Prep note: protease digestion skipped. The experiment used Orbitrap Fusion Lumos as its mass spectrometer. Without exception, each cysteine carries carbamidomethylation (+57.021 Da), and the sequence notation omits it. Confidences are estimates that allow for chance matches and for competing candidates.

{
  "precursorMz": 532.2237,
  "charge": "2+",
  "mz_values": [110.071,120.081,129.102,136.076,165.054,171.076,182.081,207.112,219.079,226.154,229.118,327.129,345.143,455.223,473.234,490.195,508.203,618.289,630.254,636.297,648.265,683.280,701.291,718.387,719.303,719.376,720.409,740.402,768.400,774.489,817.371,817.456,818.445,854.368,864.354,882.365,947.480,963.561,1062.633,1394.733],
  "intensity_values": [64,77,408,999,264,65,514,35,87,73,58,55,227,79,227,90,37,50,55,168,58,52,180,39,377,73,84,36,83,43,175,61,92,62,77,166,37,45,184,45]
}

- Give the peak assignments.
  182.08: y1 +Y, 345.14: y2 +Y, 817.37: y7, 490.20: b4, 648.27: b6 +GT, 719.30: b7 +A, 882.37: b8 +Y, 630.25: b6-H2O, 701.29: b7-H2O, 864.35: b8-H2O, 219.08: a2, 854.37: a8, 136.08: Imm-Y

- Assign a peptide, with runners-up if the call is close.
  1. DMKDGTAYY, 99%

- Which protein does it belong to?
  Ras GTPase-activating-like protein IQGAP3 (IQGAP3, Q86VI3, Homo sapiens), residues 674 to 682.

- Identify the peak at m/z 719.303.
  The peak at m/z 719.303 is b7: the first 7 residues (DMKDGTA), charge 1+.

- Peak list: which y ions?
  y1, y2 and y7.

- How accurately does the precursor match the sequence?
  Against the calculated m/z of 532.2237, the error is 0.0 ppm.